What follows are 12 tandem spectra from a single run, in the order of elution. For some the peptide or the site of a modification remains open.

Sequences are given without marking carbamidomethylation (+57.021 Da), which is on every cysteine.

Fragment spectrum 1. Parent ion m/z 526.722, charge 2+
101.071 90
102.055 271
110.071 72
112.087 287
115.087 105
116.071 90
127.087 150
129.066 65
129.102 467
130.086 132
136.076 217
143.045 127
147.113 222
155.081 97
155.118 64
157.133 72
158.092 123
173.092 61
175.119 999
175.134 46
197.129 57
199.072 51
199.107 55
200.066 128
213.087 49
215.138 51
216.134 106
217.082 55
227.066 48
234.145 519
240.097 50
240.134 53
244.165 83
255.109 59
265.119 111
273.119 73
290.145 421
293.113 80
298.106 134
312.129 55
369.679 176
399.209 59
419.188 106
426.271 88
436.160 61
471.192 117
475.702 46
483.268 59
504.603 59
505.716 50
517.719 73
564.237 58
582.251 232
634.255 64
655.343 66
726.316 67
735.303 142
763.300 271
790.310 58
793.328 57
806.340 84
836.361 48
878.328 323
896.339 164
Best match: [Formyl]-GGGDRYEDR (fairly high)
Fragment matches:
175.119 y1
290.145 y2
419.188 y3
582.251 y4
369.679 y5^2+
143.045 b2
200.066 b3
471.192 b5
634.255 b6
763.300 b7
878.328 b8
158.092 y1-NH3
273.119 y2-NH3
564.237 y4-H2O
475.702 y8-NH3^2+
735.303 a7
517.719 precursor-H2O^2+
265.119 internal YE-CO
293.113 internal YE
102.055 imm E
112.087 imm R-NH3
136.076 imm Y

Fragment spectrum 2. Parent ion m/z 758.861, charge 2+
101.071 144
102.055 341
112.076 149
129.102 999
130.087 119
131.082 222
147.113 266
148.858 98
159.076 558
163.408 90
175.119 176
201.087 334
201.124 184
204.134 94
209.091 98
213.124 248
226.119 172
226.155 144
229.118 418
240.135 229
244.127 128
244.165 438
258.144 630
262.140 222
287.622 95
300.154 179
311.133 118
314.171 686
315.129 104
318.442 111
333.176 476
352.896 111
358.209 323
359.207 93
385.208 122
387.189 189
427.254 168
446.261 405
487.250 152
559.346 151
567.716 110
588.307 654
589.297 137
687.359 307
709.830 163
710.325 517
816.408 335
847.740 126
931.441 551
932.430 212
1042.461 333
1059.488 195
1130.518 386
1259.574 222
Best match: SAVEAQN[Deamidated]EVTENPK (high)
Fragment matches:
147.113 y1
244.165 y2
358.209 y3
487.250 y4
588.307 y5
687.359 y6
816.408 y7
931.441 y8
1059.488 y9
1130.518 y10
1259.574 y11
159.076 b2
258.144 b3
387.189 b4
129.102 y1-H2O
130.087 y1-NH3
226.155 y2-H2O
1042.461 y9-NH3
240.135 b3-H2O
131.082 a2
201.087 internal EA
201.124 internal VT
229.118 internal VE
300.154 internal AVE
315.129 internal AQN[Deamidated]
101.071 imm Q
102.055 imm E

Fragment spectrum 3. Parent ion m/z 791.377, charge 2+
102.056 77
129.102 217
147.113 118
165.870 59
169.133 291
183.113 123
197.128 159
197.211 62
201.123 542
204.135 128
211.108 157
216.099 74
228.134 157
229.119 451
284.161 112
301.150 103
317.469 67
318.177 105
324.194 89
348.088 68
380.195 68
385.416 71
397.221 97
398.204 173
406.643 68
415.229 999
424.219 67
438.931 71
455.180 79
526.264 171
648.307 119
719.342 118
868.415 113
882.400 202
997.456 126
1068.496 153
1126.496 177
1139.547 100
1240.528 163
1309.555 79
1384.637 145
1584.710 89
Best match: EVLNEED[Dehydrated]EVQPNGK (medium); or EVLNEEDE[Dehydrated]VQPNGK (very low)
Fragment matches for the first candidate:
147.113 y1
204.135 y2
318.177 y3
415.229 y4
868.415 y8
997.456 y9
1126.496 y10
1240.528 y11
229.119 b2
129.102 y1-H2O
301.150 y3-NH3
397.221 y4-H2O
398.204 y4-NH3
526.264 y5-NH3
211.108 b2-H2O
324.194 b3-H2O
102.056 a1
201.123 a2
228.134 internal LN
455.180 internal ED[Dehydrated]EV

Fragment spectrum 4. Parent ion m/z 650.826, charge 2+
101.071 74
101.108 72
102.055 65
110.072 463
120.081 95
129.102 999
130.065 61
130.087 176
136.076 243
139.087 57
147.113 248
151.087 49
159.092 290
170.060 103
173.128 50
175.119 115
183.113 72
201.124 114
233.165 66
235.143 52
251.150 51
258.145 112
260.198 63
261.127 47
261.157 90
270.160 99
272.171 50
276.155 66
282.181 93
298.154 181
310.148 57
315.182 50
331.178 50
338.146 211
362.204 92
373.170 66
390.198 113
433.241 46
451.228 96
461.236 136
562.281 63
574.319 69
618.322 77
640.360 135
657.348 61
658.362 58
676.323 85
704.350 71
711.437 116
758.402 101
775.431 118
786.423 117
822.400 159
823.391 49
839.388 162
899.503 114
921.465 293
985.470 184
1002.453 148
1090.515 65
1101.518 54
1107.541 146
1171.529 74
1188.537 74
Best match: KWYTM[Oxidation]LANEK isolated at M+1 (high)
Fragment matches:
147.113 y1
276.155 y2
390.198 y3
461.236 y4
574.319 y5
822.400 y7
985.470 y8
315.182 b2
129.102 y1-H2O
130.087 y1-NH3
258.145 y2-H2O
373.170 y3-NH3
758.402 y7-CH4SO
921.465 y8-CH4SO
1107.541 y9-CH4SO
298.154 b2-NH3
101.108 a1
618.322 precursor-CH4SO^2+
102.055 imm E
136.076 imm Y
159.092 imm W

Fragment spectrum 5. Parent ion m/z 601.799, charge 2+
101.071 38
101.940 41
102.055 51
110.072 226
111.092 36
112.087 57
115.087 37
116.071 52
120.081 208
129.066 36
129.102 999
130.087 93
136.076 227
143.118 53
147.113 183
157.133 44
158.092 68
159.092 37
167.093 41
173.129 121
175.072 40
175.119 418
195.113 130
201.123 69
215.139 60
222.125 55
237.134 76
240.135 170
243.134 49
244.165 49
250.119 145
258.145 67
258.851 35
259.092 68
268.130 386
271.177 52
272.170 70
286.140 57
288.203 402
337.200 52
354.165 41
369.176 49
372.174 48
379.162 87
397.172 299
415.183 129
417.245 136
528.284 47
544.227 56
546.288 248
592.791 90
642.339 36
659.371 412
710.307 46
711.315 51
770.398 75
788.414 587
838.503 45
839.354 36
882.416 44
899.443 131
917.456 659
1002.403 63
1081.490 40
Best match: [Formyl]-EKEELEEIR (medium); or EK[Formyl]EELEEIR (very low)
Fragment matches for the first candidate:
175.119 y1
288.203 y2
417.245 y3
546.288 y4
659.371 y5
788.414 y6
917.456 y7
286.140 b2
415.183 b3
544.227 b4
158.092 y1-NH3
271.177 y2-NH3
770.398 y6-H2O
899.443 y7-H2O
268.130 b2-H2O
397.172 b3-H2O
258.145 a2
592.791 precursor-H2O^2+
215.139 internal EL-CO
243.134 internal EL
259.092 internal EE
354.165 internal EEL-H2O
372.174 internal EEL
102.055 imm E
112.087 imm R-NH3

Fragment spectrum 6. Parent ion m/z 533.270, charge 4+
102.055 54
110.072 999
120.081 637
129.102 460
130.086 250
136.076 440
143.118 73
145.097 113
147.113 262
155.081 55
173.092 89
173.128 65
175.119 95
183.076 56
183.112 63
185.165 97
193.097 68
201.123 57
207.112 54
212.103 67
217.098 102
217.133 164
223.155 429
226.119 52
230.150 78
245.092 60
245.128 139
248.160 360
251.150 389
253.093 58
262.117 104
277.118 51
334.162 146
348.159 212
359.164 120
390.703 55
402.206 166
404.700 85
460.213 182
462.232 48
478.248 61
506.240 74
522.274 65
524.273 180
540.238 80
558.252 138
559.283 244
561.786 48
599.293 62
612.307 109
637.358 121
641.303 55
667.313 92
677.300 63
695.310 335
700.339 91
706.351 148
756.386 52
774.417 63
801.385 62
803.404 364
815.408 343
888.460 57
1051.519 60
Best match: [Formyl]-TANKDHLVTAYNHLFETK (low)
Fragment matches:
147.113 y1
248.160 y2
524.273 y4
637.358 y5
774.417 y6
888.460 y7
1051.519 y8
561.786 y9^2+
612.307 y10^2+
558.252 b5
695.310 b6
348.159 b6^2+
404.700 b7^2+
129.102 y1-H2O
130.086 y1-NH3
230.150 y2-H2O
183.076 b2-H2O
540.238 b5-H2O
677.300 b6-H2O
102.055 a1
173.092 a2
667.313 a6
173.128 internal VT-CO
183.112 internal VT-H2O
201.123 internal VT
223.155 internal HL-CO
251.150 internal HL
253.093 internal DH
277.118 internal FE
110.072 imm H
120.081 imm F
136.076 imm Y

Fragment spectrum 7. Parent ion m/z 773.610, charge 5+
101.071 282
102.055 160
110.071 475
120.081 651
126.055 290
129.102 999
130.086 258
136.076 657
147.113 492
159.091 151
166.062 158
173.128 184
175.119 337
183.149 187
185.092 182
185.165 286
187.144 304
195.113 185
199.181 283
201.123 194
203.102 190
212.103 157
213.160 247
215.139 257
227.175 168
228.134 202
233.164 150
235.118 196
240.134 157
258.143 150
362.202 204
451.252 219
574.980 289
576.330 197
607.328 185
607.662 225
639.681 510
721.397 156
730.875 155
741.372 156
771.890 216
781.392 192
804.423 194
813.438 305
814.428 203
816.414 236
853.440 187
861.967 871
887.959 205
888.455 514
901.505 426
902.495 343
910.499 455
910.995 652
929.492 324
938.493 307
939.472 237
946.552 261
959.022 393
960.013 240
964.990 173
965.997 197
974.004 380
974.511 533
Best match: TTIPHALLTWRPNSGETAPPPPSPVSEKPLDTISQK isolated at M+1 (medium); or TTIPHALLTWRPN[Deamidated]SGETAPPPPSPVSEKPLDTISQK (very low)
Fragment matches for the first candidate:
147.113 y1
362.202 y3
576.330 y5
901.505 y8
451.252 y8^2+
721.397 y13^2+
813.438 y15^2+
861.967 y16^2+
574.980 y16^3+
910.499 y17^2+
607.328 y17^3+
959.022 y18^2+
639.681 y18^3+
203.102 b2
887.959 b16^2+
938.493 b17^2+
974.004 b18^2+
129.102 y1-H2O
130.086 y1-NH3
258.143 y2-NH3
804.423 y15-H2O^2+
853.440 y16-NH3^2+
185.092 b2-H2O
814.428 b15-H2O^2+
929.492 b17-H2O^2+
964.990 b18-H2O^2+
173.128 internal IS-CO
187.144 internal TI-CO
195.113 internal PP
199.181 internal LL-CO
201.123 internal IS
212.103 internal PN
215.139 internal TI
227.175 internal LL
235.118 internal PH
101.071 imm Q
102.055 imm E
110.071 imm H
159.091 imm W
607.662 y17^3+ isotope
888.455 b16^2+ isotope
910.995 y17^2+ isotope
974.511 b18^2+ isotope

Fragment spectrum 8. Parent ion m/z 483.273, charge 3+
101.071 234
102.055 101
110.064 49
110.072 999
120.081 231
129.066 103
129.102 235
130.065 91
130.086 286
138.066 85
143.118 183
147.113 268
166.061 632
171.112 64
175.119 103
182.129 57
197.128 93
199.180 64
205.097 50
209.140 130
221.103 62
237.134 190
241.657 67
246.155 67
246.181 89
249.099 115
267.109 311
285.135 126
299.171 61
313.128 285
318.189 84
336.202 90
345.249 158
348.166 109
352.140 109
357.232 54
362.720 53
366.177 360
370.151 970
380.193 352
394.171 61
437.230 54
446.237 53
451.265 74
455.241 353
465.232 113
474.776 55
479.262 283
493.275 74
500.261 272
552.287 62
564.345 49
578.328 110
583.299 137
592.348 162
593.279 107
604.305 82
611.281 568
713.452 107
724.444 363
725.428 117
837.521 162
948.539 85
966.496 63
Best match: [Formyl]-HFGLQILEHVVK (fairly high)
Fragment matches:
147.113 y1
246.181 y2
345.249 y3
241.657 y4^2+
724.444 y6
362.720 y6^2+
837.521 y7
166.061 b1
313.128 b2
370.151 b3
966.496 b8
552.287 b9^2+
129.102 y1-H2O
130.086 y1-NH3
948.539 y8-NH3
474.776 y8-NH3^2+
352.140 b3-H2O
465.232 b4-H2O
593.279 b5-H2O
138.066 a1
285.135 a2
143.118 internal GL-CO
171.112 internal GL
205.097 internal FG
209.140 internal HV-CO
237.134 internal HV
249.099 internal EH-H2O
267.109 internal EH
299.171 internal GLQ
336.202 internal HVV
348.166 internal EHV-H2O
366.177 internal EHV
380.193 internal LEH
446.237 internal FGLQ
479.262 internal LEHV
493.275 internal ILEH
101.071 imm Q
102.055 imm E
110.072 imm H
120.081 imm F

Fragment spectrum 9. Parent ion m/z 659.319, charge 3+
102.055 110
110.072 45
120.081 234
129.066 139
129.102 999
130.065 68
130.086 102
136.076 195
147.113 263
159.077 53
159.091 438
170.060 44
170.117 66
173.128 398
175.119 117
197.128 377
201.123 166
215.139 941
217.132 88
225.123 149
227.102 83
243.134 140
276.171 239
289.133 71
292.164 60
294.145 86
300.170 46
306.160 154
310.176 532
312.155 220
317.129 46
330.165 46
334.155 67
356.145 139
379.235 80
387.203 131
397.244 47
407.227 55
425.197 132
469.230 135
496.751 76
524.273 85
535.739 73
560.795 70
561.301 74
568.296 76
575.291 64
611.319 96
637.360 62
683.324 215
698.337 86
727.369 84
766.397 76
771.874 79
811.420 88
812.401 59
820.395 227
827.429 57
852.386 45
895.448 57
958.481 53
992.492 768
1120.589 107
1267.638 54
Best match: TGIPFSQM[Oxidation]IFFDDERR isolated at M+1 (low)
Fragment matches:
175.119 y1
575.291 y4
852.386 y13^2+
159.077 b2
820.395 y13-CH4SO^2+
1267.638 b11-H2O
102.055 imm E
120.081 imm F

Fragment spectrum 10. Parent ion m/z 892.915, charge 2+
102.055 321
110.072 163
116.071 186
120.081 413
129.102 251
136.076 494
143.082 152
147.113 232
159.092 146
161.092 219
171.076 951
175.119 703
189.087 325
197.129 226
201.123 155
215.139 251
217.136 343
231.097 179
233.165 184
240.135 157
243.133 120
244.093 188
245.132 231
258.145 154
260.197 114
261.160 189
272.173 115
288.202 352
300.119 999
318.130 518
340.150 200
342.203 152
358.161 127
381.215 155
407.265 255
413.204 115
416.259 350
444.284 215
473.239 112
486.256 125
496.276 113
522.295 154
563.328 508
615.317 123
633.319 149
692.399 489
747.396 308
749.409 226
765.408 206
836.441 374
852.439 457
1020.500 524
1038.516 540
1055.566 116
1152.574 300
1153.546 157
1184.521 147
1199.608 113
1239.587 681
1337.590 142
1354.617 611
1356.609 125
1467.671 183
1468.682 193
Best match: STELDSNW[Oxidation]SWFQLR (low); or STELDSNWSW[Oxidation]FQLR (very low)
Fragment matches for the first candidate:
175.119 y1
288.202 y2
416.259 y3
563.328 y4
749.409 y5
836.441 y6
1038.516 y7
1239.587 y9
1354.617 y10
189.087 b2
318.130 b3
1020.500 y7-H2O
1337.590 y10-NH3
171.076 b2-H2O
300.119 b3-H2O
413.204 b4-H2O
161.092 a2
215.139 internal EL-CO
231.097 internal TE
243.133 internal EL
340.150 internal ELD-H2O
358.161 internal ELD
102.055 imm E
120.081 imm F
159.092 imm W

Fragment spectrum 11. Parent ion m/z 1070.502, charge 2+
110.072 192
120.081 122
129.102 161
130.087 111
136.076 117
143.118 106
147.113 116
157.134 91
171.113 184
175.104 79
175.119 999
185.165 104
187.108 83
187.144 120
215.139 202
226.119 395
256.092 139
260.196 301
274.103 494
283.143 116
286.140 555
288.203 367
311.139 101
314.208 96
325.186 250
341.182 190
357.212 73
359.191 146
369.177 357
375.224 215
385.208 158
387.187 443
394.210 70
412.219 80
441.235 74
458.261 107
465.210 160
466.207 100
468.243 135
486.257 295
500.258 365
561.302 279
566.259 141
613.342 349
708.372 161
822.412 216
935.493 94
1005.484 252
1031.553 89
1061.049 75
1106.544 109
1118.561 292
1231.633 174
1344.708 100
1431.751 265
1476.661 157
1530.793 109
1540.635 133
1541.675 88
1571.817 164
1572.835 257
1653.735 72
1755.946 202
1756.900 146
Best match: GDTLVLGDM[Oxidation]DGNLNFWDLK isolated at M+1 (low); or GDTLVLGDM[Oxidation]DGN[Deamidated]LNFWDLK (very low)
Fragment matches for the first candidate:
147.113 y1
260.196 y2
375.224 y3
561.302 y4
708.372 y5
822.412 y6
935.493 y7
274.103 b3
387.187 b4
486.257 b5
129.102 y1-H2O
130.087 y1-NH3
357.212 y3-H2O
256.092 b3-H2O
369.177 b4-H2O
468.243 b5-H2O
359.191 a4
458.261 a5
286.140 internal LGD
314.208 internal TLV
385.208 internal VLGD
120.081 imm F

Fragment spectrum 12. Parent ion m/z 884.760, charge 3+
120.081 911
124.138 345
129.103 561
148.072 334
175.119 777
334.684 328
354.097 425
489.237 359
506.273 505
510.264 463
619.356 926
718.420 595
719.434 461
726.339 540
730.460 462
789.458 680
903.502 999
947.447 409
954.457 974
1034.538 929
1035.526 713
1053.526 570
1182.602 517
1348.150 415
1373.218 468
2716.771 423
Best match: STHALSEVEVESDSFMNAVLW[Dioxidation]LR (fairly high)
Fragment matches:
175.119 y1
506.273 y3
619.356 y4
718.420 y5
789.458 y6
903.502 y7
1034.538 y8
510.264 b5
726.339 b7
954.457 b9
1053.526 b10
489.237 y3-NH3
1035.526 b10-H2O
120.081 imm F

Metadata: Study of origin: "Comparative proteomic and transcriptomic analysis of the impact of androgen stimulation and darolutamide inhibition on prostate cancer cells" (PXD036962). The sample originates from Homo sapiens. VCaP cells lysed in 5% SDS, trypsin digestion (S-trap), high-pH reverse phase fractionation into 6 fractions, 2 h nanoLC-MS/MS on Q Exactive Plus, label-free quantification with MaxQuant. The sample: strain: VCaP; material: prostate cancer cell line. The enzyme used for digestion was trypsin. Recorded with HCD fragmentation (instrument: Q Exactive Plus).